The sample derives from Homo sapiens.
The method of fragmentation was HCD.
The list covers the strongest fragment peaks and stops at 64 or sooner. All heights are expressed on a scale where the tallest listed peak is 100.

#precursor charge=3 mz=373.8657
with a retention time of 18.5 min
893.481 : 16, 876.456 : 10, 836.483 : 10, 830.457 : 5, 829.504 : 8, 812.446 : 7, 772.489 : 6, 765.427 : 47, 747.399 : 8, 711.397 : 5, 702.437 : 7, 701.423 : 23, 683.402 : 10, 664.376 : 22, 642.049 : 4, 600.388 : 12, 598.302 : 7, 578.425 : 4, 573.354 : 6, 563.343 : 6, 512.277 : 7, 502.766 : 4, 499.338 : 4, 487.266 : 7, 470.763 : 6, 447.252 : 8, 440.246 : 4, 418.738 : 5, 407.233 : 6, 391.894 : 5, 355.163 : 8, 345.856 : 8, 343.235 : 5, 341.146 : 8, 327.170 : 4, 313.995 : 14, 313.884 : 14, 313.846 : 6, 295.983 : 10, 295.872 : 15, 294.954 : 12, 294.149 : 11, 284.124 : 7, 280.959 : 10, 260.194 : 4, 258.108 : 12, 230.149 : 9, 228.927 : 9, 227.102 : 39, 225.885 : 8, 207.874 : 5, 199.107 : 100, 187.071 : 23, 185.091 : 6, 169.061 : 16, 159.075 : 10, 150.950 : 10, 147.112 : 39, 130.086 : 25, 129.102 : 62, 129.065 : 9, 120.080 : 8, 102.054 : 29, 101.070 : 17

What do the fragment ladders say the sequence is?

Precursor m/z 373.8657, charge 3+, neutral mass 1118.575 Da.

The y ladder begins at 19.018 (water plus a proton) and is read from the C-terminus:
y1 147.112: +128.094 = K
y2 294.149: +147.037 = M(+15.99)
y3 407.233: +113.084 = L/I
y5 664.376: +257.143 = a gap that could be E + K, or R + T
y6 765.427: +101.051 = T
y ion 893.481: +128.054 = a gap that could be Q, or A + G
Remaining mass between the last y ion and MH+: 226.10 = a gap that could be E + P

b series (read from the N-terminus; start 1.007, a proton):
b2 227.102: +226.095 = a gap that could be E + P
b3 284.124: +57.022 = G
b4 355.163: +71.039 = A

Reading, N- to C-terminus: <gap 226.095>GAT<gap 257.143>LM[Oxidation]K (unresolved stretches are given as masses). L stands for leucine or isoleucine, which have the same mass.

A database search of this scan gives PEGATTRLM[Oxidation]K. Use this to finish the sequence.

Gap 226.095 -> PE (226.095)
Gap 257.143 -> TR (257.149)
Calculated mass 1118.575 Da; observed 1118.575 Da.

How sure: near certain
Annotation:
int(GA-28): 101.070
immonium E: 102.054
int(GA): 129.065
y1-18: 129.102
y1-17: 130.086
y1: 147.112
int(EG-28): 159.075
int(EG-18): 169.061
int(EG): 187.071
a2: 199.107
b2: 227.102
y2-64: 230.149
int(EGA): 258.108
b3: 284.124
y2: 294.149
y3-64: 343.235
b4: 355.163
y3: 407.233
y7^2+: 418.738
y8^2+: 447.252
y4-64: 499.338
y9-18^2+: 502.766
y5: 664.376
y6: 765.427
y8-17: 876.456
y8: 893.481